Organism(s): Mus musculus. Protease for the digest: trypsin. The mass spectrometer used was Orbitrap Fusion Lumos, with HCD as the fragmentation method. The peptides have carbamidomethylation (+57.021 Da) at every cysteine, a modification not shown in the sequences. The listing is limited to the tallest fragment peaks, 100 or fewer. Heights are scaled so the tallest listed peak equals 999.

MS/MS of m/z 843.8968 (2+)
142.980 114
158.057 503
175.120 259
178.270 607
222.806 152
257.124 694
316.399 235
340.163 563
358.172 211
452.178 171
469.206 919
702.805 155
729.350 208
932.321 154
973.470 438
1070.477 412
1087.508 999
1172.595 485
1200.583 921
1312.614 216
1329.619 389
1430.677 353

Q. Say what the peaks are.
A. 175.120 (y1 +R), 973.470 (y8), 1087.508 (y9 +N), 1200.583 (y10 +L), 1329.619 (y11 +E), 1430.677 (y12 +T), 158.057 (b1 +[Carbamyl]-N), 257.124 (b2 +V), 358.172 (b3 +T), 729.350 (y6-H2O), 1070.477 (y9-NH3), 1312.614 (y11-NH3), 340.163 (b3-H2O), 469.206 (b4-H2O)

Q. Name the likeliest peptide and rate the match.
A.
1. [Carbamyl]-NVTELNEPLSNEER (90%)